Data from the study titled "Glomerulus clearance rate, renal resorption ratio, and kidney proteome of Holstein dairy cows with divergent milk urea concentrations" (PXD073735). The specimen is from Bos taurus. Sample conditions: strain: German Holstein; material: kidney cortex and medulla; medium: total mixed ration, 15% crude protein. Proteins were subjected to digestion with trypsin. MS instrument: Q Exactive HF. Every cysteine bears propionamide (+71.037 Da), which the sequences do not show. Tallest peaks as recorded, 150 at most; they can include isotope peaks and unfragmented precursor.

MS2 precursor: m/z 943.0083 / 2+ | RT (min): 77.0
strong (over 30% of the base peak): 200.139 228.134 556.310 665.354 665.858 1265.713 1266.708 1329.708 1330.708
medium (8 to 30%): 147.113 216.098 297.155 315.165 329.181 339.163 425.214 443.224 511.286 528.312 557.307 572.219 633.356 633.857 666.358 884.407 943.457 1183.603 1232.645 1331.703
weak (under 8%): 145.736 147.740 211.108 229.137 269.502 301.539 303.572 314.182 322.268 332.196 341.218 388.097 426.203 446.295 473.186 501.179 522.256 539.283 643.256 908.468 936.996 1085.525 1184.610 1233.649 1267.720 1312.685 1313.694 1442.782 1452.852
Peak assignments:
147.113  y1
446.295  y4
908.468  y8
1232.645  y11
1329.708  y12
665.354  y12^2
1442.782  y13
228.134  b2
315.165  b3
443.224  b4
556.310  b5
1265.713  y12-CH4SO
1312.685  y12-NH3
633.356  y12-CH4SO^2
211.108  b2-NH3
297.155  b3-H2O
425.214  b4-H2O
426.203  b4-NH3
539.283  b5-NH3
200.139  a2
528.312  a5
216.098  internal SQ
329.181  internal LSQ
229.137  b2 M+1
633.857  y12-CH4SO^2 M+1
665.858  y12^2 M+1
666.358  y12^2 M+2
1233.649  y11 M+1
1266.708  y12-CH4SO M+1
1267.720  y12-CH4SO M+2
1313.694  y12-NH3 M+1
1330.708  y12 M+1
1331.703  y12 M+2
Peptide call: NLSQLPPVQTVM[Oxidation]DSLVK
Estimated confidence: 99%
Alternative assignments: none
Molecular formula: C82H141N21O27S
Calculated mass: 1884.0026 Da
Mass error: -0.3 ppm
Backbone bonds with an ion: 8 of 16